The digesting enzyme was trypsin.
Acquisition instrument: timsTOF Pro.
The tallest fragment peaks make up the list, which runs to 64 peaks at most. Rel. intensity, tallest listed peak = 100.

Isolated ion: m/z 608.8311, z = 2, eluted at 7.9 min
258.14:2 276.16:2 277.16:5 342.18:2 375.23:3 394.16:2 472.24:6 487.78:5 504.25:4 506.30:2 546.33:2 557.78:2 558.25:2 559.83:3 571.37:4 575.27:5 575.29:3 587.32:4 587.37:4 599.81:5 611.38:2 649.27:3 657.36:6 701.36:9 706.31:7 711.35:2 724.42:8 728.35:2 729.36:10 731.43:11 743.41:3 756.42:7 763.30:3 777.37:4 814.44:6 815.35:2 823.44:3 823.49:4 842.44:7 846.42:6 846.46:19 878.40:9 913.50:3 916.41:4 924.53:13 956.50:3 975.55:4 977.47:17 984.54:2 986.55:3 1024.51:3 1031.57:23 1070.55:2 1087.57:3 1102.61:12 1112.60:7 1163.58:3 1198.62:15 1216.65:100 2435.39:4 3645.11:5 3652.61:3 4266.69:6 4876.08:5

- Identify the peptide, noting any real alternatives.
  NAGKDGSVIVEK
Estimated confidence: 99%

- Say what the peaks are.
  y2-H2O 258.14, y2 276.16, y9++ 487.78, y5 587.37, a8 701.36, b8-H2O 711.35, b8 729.36, y7 731.43, a9 814.44, b9 842.44, y8 846.46, y10 1031.57, b11 1070.55, y11 1102.61, precursor 1216.65

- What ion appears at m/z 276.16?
  The annotation at m/z 276.16 is y2, which stands for the last 2 residues (EK), charge 1+.

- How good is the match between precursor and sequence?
  Against the calculated m/z of 608.8302, the error is +1.4 ppm.

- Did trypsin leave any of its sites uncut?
  1 missed: after K4.